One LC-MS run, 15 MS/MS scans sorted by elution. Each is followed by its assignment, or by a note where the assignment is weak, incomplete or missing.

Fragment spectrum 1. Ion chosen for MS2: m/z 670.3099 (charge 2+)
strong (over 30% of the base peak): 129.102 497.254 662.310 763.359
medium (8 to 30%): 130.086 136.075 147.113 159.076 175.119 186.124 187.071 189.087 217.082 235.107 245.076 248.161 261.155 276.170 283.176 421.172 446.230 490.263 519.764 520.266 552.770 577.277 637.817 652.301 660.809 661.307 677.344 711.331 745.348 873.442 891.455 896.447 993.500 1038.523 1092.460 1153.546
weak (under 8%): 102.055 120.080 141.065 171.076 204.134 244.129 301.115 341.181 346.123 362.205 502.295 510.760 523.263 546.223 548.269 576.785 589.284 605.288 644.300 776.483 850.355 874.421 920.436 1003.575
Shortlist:
1. GEN[Deamidated]FKTGDGGQTK, 99%
Calculated mass: 1338.6052 Da
Mass error: +0.1 ppm
Explained intensity: 63%
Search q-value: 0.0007
Peak annotations: {"147.11": "y1", "248.16": "y2", "490.26": "y5", "605.29": "y6", "662.31": "y7", "763.36": "y8", "891.46": "y9", "446.23": "y9^2", "1038.52": "y10", "519.76": "y10^2", "1153.55": "y11", "577.28": "y11^2", "187.07": "b2", "850.36": "b8", "1092.46": "b11", "129.10": "y1-18", "130.09": "y1-17", "644.30": "y7-18", "745.35": "y8-18", "873.44": "y9-18", "874.42": "y9-17", "510.76": "y10-18^2", "159.08": "a2", "661.31": "parent-18^2", "217.08": "int. EN[Deamidated]-28", "245.08": "int. EN[Deamidated]", "276.17": "int. FK", "102.06": "immonium E", "120.08": "immonium F", "520.27": "y10^2 13C"}

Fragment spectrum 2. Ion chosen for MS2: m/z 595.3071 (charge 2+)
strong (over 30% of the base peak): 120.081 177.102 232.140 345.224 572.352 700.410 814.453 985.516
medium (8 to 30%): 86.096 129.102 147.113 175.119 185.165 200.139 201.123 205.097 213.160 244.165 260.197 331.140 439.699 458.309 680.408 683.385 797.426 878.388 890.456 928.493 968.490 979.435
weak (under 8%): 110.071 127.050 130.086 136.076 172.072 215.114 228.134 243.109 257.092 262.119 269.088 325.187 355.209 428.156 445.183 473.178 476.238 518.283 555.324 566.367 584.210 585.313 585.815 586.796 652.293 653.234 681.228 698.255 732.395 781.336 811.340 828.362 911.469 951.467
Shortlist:
1. GFGNNQNLIGR, 99%
Calculated mass: 1188.6000 Da
Mass error: -0.3 ppm
Explained intensity: 68%
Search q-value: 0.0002
Cleavage: one end was not made by the enzyme
Peak annotations: {"175.12": "y1", "232.14": "y2", "345.22": "y3", "458.31": "y4", "572.35": "y5", "700.41": "y6", "814.45": "y7", "928.49": "y8", "985.52": "y9", "205.10": "b2", "262.12": "b3", "215.11": "y2-17", "555.32": "y5-17", "683.39": "y6-17", "797.43": "y7-17", "911.47": "y8-17", "968.49": "y9-17", "473.18": "b5-17", "828.36": "b8-17", "177.10": "a2", "586.80": "parent-17^2", "172.07": "int. GN", "200.14": "int. NL-28", "228.13": "int. NL", "243.11": "int. NQ", "86.10": "immonium L/I", "120.08": "immonium F"}

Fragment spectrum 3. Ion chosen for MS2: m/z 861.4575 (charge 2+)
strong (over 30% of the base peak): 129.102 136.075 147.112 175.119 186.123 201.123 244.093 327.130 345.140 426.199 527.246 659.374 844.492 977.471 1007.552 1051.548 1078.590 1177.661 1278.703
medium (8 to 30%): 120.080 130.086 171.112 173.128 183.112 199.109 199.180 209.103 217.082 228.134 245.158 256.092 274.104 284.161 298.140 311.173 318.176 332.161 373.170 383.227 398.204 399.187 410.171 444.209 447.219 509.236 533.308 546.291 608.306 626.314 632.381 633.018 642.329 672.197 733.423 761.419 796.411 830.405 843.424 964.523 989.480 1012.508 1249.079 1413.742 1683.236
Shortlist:
1. AGDTVTVAYK[Carbamidomethyl]IVEGNK, 90%
Calculated mass: 1720.8996 Da
Mass error: +0.5 ppm
Explained intensity: 58%
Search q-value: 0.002
Peak annotations: {"147.11": "y1", "318.18": "y3", "447.22": "y4", "546.29": "y5", "659.37": "y6", "844.49": "y7", "1007.55": "y8", "1078.59": "y9", "1177.66": "y10", "1278.70": "y11", "244.09": "b3", "345.14": "b4", "444.21": "b5", "129.10": "y1-18", "130.09": "y1-17", "327.13": "b4-18", "426.20": "b5-18", "527.25": "b6-18", "626.31": "b7-18", "171.11": "int. VA", "173.13": "int. TV-28", "183.11": "int. TV-18", "201.12": "int. TV", "217.08": "int. DT", "256.09": "int. GDT-18", "274.10": "int. GDT", "373.17": "int. GDTV", "533.31": "int. AYK[Carbamidomethyl]I", "136.08": "immonium Y"}

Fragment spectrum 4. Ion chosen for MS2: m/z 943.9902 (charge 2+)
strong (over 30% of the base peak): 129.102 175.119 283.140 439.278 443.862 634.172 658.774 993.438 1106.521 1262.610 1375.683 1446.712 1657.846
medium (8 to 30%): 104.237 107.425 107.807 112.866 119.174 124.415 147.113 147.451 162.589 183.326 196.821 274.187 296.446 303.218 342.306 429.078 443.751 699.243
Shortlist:
1. KTPNAIGVIGSNW[Dioxidation]LNDR, 35%
Peak annotations: {"175.12": "y1", "993.44": "y8", "1106.52": "y9", "1262.61": "y11", "1375.68": "y12", "283.14": "int. PNA"}

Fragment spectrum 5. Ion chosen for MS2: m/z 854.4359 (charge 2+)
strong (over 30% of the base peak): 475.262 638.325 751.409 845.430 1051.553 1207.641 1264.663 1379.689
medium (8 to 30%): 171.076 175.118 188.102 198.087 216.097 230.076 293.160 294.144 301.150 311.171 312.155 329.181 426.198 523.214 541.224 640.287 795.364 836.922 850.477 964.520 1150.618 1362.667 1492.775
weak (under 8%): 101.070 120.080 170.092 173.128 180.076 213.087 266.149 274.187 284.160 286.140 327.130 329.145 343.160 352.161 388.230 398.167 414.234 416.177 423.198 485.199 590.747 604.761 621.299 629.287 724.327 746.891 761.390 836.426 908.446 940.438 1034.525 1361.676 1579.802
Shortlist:
1. QSIN[Deamidated]GGVSNVLYSNVR, 99%
Calculated mass: 1706.8588 Da
Mass error: -0.9 ppm
Explained intensity: 84%
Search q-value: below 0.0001
Peak annotations: {"175.12": "y1", "274.19": "y2", "388.23": "y3", "475.26": "y4", "638.33": "y5", "751.41": "y6", "850.48": "y7", "964.52": "y8", "1051.55": "y9", "1150.62": "y10", "1207.64": "y11", "1264.66": "y12", "1379.69": "y13", "1492.78": "y14", "746.89": "y14^2", "1579.80": "y15", "216.10": "b2", "329.18": "b3", "621.30": "y5-17", "1034.53": "y9-17", "1361.68": "y13-18", "1362.67": "y13-17", "198.09": "b2-18", "311.17": "b3-18", "312.16": "b3-17", "426.20": "b4-18", "541.22": "b6-17", "640.29": "b7-17", "940.44": "b10-17", "101.07": "a1", "188.10": "a2", "845.43": "parent-18^2", "230.08": "int. N[Deamidated]GG", "286.14": "int. IN[Deamidated]G", "301.15": "int. VSN", "329.15": "int. N[Deamidated]GGV", "343.16": "int. IN[Deamidated]GG", "414.23": "int. SNVL"}

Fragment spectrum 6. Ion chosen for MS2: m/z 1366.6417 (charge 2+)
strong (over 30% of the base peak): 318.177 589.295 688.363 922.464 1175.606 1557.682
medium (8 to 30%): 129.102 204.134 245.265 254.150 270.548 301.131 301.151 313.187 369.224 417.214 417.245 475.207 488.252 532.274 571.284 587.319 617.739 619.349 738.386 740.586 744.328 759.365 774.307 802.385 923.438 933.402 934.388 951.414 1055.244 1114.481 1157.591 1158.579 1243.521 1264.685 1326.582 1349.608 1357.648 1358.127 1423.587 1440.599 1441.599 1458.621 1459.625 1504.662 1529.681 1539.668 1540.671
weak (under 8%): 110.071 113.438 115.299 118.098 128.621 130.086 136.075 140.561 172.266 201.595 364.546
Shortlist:
1. [Acetyl]-QGIETNEHYETNVPGVYAVGDVNGK, 70%
Peak annotations: {"204.13": "y2", "318.18": "y3", "417.25": "y4", "532.27": "y5", "589.30": "y6", "688.36": "y7", "922.46": "y9", "1175.61": "y12", "951.41": "b8", "1114.48": "b9", "1243.52": "b10", "1458.62": "b12", "1557.68": "b13", "129.10": "y1-18", "130.09": "y1-17", "301.15": "y3-17", "571.28": "y6-18", "1157.59": "y12-18", "1158.58": "y12-17", "933.40": "b8-18", "934.39": "b8-17", "1440.60": "b12-18", "1441.60": "b12-17", "1539.67": "b13-18", "313.19": "a3", "1529.68": "a13", "1357.65": "parent-18^2", "1358.13": "parent-17^2", "254.15": "int. VPG", "301.13": "int. HY", "417.21": "int. PGVY", "488.25": "int. PGVYA", "587.32": "int. PGVYAV", "110.07": "immonium H", "136.08": "immonium Y", "1459.63": "b12 13C", "1540.67": "b13-18 13C"}

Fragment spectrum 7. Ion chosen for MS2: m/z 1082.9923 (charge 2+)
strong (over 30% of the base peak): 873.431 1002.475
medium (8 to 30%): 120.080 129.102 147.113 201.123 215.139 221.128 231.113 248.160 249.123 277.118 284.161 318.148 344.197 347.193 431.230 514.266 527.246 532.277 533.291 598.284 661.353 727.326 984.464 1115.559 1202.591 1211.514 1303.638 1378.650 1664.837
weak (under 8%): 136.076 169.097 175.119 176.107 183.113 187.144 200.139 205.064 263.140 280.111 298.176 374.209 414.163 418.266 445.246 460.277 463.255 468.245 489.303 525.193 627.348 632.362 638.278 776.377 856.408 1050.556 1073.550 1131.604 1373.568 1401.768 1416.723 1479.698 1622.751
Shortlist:
1. AIFEIDSETMAGSSEEMSTK picked at isotope +2, 50%
2. LGADGAEFRANDDGEPSSTAGK, 15%
More than one sequence is compatible with the scan.
Peak annotations for the first candidate: {"147.11": "y1", "248.16": "y2", "776.38": "b7", "129.10": "y1-18", "120.08": "immonium F"}

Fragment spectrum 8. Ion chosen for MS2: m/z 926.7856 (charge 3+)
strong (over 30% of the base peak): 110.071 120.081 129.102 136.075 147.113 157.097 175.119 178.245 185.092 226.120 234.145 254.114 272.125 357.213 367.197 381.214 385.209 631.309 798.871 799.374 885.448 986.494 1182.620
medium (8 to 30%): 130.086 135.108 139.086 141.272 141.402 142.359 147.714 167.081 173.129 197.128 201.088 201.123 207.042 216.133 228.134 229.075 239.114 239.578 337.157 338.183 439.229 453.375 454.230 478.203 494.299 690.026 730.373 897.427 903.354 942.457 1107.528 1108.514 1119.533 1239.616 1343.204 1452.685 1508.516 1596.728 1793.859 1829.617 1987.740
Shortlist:
1. [Delta:H(2)C(2)]-ASSLYTVHTPVPAGHDYFDEALFSK, 90%
Calculated mass: 2777.3337 Da
Mass error: +0.5 ppm
Explained intensity: 72%
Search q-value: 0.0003
Peak annotations: {"147.11": "y1", "234.15": "y2", "381.21": "y3", "494.30": "y4", "1119.53": "y9", "1596.73": "y14", "798.87": "y14^2", "185.09": "b2", "272.13": "b3", "385.21": "b4", "885.45": "b8", "986.49": "b9", "1182.62": "b11", "129.10": "y1-18", "130.09": "y1-17", "216.13": "y2-18", "167.08": "b2-18", "254.11": "b3-18", "367.20": "b4-18", "631.31": "b6-18", "730.37": "b7-18", "157.10": "a2", "357.21": "a4", "173.13": "int. SL-28", "197.13": "int. PV", "201.09": "int. EA", "201.12": "int. SL", "226.12": "int. PAG", "239.11": "int. HT", "338.18": "int. TVH", "439.23": "int. TVHT", "478.20": "int. PAGHD", "110.07": "immonium H", "120.08": "immonium F", "136.08": "immonium Y", "799.37": "y14^2 13C"}

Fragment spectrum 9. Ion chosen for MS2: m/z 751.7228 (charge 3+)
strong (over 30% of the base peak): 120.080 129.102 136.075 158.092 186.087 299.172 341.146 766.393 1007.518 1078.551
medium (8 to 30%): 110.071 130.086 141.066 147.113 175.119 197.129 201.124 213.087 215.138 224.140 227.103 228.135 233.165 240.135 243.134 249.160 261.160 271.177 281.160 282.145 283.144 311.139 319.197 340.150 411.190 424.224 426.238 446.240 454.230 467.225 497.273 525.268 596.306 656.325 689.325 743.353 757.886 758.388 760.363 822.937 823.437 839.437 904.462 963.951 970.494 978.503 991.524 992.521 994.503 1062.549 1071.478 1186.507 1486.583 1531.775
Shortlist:
1. NALFYLPENLAP[Oxidation]AKDNFATK, 40%
2. NALFYLP[Oxidation]ENLAPAKDNFATK, 15%
The peaks do not settle the modification site.
Peak annotations for the first candidate: {"147.11": "y1", "319.20": "y3", "823.44": "y7", "1007.52": "y9", "1078.55": "y10", "1531.78": "y14", "766.39": "y14^2", "822.94": "y15^2", "904.46": "y16^2", "186.09": "b2", "299.17": "b3", "446.24": "b4", "129.10": "y1-18", "130.09": "y1-17", "757.89": "y14-17^2", "281.16": "b3-18", "282.15": "b3-17", "994.50": "b18-18^2", "158.09": "a2", "271.18": "a3", "227.10": "int. PE", "228.14": "int. NL", "233.17": "int. LF-28", "261.16": "int. LF", "283.14": "int. FY-28", "311.14": "int. FY", "341.15": "int. PEN", "424.22": "int. LFY", "454.23": "int. LPEN", "525.27": "int. PENLA", "689.33": "int. P[Oxidation]AKDNF", "120.08": "immonium F", "136.08": "immonium Y"}

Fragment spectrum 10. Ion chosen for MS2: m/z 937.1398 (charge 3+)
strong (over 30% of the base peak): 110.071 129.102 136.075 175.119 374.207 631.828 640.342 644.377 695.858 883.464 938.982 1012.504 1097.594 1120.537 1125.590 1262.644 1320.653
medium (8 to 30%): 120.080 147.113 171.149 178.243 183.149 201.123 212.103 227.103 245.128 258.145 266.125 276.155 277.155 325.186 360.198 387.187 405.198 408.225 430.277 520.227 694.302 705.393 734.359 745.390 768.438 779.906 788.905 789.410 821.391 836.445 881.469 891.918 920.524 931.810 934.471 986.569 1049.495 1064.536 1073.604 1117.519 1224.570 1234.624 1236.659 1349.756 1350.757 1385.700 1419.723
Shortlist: no confident match

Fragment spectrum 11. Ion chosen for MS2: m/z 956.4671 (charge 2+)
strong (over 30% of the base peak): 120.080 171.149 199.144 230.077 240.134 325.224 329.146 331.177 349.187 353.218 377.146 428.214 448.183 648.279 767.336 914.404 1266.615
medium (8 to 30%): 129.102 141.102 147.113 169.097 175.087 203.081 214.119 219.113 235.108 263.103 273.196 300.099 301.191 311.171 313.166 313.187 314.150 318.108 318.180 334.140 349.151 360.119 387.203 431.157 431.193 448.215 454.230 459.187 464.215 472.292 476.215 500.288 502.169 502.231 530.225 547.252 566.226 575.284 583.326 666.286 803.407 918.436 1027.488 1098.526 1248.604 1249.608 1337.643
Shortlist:
1. VVNDFAPAAIFTW[Dioxidation]DWK, 85%
Calculated mass: 1910.9203 Da
Mass error: -0.3 ppm
Explained intensity: 57%
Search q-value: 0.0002
Peak annotations: {"147.11": "y1", "448.22": "y3", "666.29": "y4", "767.34": "y5", "914.40": "y6", "1027.49": "y7", "1098.53": "y8", "1266.62": "y10", "1337.64": "y11", "199.14": "b2", "313.19": "b3", "428.21": "b4", "575.28": "b5", "129.10": "y1-18", "431.19": "y3-17", "648.28": "y4-18", "1248.60": "y10-18", "171.15": "a2", "240.13": "int. APA", "311.17": "int. APAA", "329.15": "int. VND", "334.14": "int. DFA", "353.22": "int. PAAI", "377.15": "int. NDF", "387.20": "int. FAPA", "448.18": "int. NDFA", "476.22": "int. VNDF", "500.29": "int. PAAIF", "120.08": "immonium F", "1249.61": "y10-18 13C"}

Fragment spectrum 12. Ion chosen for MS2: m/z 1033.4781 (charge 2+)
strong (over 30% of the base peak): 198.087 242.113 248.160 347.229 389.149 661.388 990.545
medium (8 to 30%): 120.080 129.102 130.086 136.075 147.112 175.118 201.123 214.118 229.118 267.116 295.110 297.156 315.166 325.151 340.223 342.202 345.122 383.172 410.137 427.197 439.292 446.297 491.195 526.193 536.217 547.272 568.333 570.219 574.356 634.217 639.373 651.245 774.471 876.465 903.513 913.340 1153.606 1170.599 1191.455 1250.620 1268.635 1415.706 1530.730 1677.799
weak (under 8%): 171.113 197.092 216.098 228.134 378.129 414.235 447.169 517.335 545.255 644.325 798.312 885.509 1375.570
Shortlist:
1. [Delta:H(2)C(2)]-TNM[Oxidation]FDFDYSELSGAVVTK, 85%
Calculated mass: 2064.9350 Da
Mass error: +3.2 ppm
Explained intensity: 76%
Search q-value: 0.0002
Peak annotations: {"147.11": "y1", "248.16": "y2", "347.23": "y3", "446.30": "y4", "517.34": "y5", "574.36": "y6", "661.39": "y7", "774.47": "y8", "903.51": "y9", "990.55": "y10", "1153.61": "y11", "1268.64": "y12", "1415.71": "y13", "1530.73": "y14", "1677.80": "y15", "242.11": "b2", "389.15": "b3", "536.22": "b4", "651.25": "b5", "798.31": "b6", "913.34": "b7", "129.10": "y1-18", "130.09": "y1-17", "885.51": "y9-18", "1250.62": "y12-18", "325.15": "b3-64", "634.22": "b5-17", "214.12": "a2", "171.11": "int. AV", "198.09": "int. SGA-18", "201.12": "int. LS", "216.10": "int. SGA", "228.13": "int. GAV", "267.12": "int. M[Oxidation]F-28", "295.11": "int. M[Oxidation]F", "315.17": "int. SGAV", "378.13": "int. DFD", "410.14": "int. M[Oxidation]FD", "120.08": "immonium F", "136.08": "immonium Y"}

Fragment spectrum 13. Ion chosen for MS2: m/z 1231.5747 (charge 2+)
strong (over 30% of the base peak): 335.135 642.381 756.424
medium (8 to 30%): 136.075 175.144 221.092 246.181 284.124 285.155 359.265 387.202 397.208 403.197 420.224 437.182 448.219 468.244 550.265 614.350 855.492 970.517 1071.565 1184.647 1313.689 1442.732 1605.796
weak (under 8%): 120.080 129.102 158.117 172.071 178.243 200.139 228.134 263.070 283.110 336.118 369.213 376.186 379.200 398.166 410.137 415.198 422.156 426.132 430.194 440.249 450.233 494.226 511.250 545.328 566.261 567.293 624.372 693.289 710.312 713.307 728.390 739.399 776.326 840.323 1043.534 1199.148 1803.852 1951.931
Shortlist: not identified

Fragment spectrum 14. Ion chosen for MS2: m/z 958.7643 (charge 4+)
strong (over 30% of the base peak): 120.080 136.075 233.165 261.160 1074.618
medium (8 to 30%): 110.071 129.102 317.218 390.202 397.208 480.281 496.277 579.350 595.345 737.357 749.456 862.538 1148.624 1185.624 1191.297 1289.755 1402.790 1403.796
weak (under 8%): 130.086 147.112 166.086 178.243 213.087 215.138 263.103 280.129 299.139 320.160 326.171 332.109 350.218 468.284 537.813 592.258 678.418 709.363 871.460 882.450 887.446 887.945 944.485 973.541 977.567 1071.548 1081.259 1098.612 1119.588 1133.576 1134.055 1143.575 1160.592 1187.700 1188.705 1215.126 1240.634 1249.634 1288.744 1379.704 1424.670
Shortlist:
1. FIESDLNNAEKYIVHLVSNNKNTLPDLAVVYGLK picked at isotope +1, 55%
2. FIESDLNNAEKYIVHLVSNNKN[Deamidated]TLPDLAVVYGLK, 10%
3. FIESDLNNAEKYIVHLVSN[Deamidated]NKNTLPDLAVVYGLK, 10%
4. FIESDLNNAEKYIVHLVSNN[Deamidated]KNTLPDLAVVYGLK, 10%
Peak annotations for the first candidate: {"147.11": "y1", "317.22": "y3", "480.28": "y4", "579.35": "y5", "678.42": "y6", "749.46": "y7", "862.54": "y8", "977.57": "y9", "1074.62": "y10", "537.81": "y10^2", "1187.70": "y11", "1288.74": "y12", "1402.79": "y13", "261.16": "b2", "390.20": "b3", "592.26": "b5", "1424.67": "b12", "887.45": "b15^2", "1215.13": "b21^2", "129.10": "y1-18", "130.09": "y1-17", "233.17": "a2", "213.09": "int. PD", "215.14": "int. TL", "320.16": "int. VYG", "326.17": "int. LPD", "332.11": "int. ESD", "350.22": "int. IVH", "397.21": "int. PDLA", "496.28": "int. PDLAV", "595.35": "int. PDLAVV", "110.07": "immonium H", "120.08": "immonium F", "136.08": "immonium Y", "887.95": "b15^2 13C", "1188.71": "y11 13C", "1289.76": "y12 13C", "1403.80": "y13 13C"}

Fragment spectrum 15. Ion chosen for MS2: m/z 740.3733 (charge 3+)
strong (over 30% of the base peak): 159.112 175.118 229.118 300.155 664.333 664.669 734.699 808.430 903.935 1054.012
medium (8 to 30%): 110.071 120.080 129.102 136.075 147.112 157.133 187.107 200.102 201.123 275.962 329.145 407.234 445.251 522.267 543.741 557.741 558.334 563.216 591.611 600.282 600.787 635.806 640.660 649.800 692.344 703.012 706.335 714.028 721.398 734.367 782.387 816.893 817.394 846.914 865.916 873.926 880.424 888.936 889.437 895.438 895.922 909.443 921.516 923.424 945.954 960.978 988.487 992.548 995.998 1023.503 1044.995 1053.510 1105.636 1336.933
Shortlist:
1. LDAINEYGSILALSYIAAQR and a potassium ion in place of a proton (+37.956 Da), position not fixed by the fragments, 90%
Peak annotations: {"175.12": "y1", "445.25": "y4", "558.33": "y5", "721.40": "y6", "808.43": "y7", "921.52": "y8", "992.55": "y9", "1105.64": "y10", "846.91": "y15^2", "903.94": "y16^2", "640.66": "y17^3", "996.00": "y18^2", "664.33": "y18^3", "1053.51": "y19^2", "229.12": "b2", "300.16": "b3", "895.44": "y16-17^2", "1045.00": "y19-17^2", "201.12": "a2", "734.37": "parent-18^3", "734.70": "parent-17^3", "200.10": "int. AQ", "136.08": "immonium Y", "664.67": "y18^3 13C", "1054.01": "y19^2 13C"}

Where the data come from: Organism: Prevotella intermedia ATCC 25611 = DSM 20706. Conditions of this sample: strain: ATCC 25611; medium: brain-heart infusion and tryptic soy broth with hemin, vitamin K and cysteine; time: 24 h growth. Proteolysis was carried out with trypsin. Instrument used: Orbitrap Fusion Lumos.